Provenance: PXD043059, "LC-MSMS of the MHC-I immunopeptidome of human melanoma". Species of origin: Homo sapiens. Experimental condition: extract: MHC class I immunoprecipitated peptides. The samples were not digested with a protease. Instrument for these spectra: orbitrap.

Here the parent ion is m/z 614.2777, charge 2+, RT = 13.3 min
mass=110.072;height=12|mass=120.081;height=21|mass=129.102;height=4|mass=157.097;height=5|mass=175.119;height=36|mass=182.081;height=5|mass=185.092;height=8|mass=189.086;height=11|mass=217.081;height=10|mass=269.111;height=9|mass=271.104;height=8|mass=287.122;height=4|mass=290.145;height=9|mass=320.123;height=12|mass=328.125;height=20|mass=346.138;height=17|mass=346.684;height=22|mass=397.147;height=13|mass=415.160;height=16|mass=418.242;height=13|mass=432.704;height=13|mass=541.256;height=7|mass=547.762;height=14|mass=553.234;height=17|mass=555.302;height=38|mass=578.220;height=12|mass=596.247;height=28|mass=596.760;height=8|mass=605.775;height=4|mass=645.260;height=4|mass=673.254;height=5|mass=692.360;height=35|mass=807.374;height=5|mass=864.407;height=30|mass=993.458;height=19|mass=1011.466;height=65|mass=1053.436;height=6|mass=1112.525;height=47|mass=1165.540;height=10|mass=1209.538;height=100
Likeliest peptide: DTFGDHHKDR
How sure: 99%
Mods: none
Theoretical neutral mass: 1226.5428 Da
Bond coverage: 9 of 9
Fragment matches: [(110.072, "immonium H"), (120.081, "immonium F"), (175.119, "y1"), (189.086, "a2"), (217.081, "b2"), (290.145, "y2"), (320.123, "internal FGD"), (328.125, "b6-H2O²⁺"), (346.138, "b3-H2O"), (346.684, "y5²⁺"), (418.242, "y3"), (432.704, "y7²⁺"), (547.762, "y9-H2O²⁺"), (555.302, "y4"), (605.775, "precursor-NH3²⁺"), (645.260, "a6"), (673.254, "b6"), (692.360, "y5"), (807.374, "y6"), (864.407, "y7"), (993.458, "y8-H2O"), (1011.466, "y8"), (1053.436, "b9"), (1112.525, "y9")]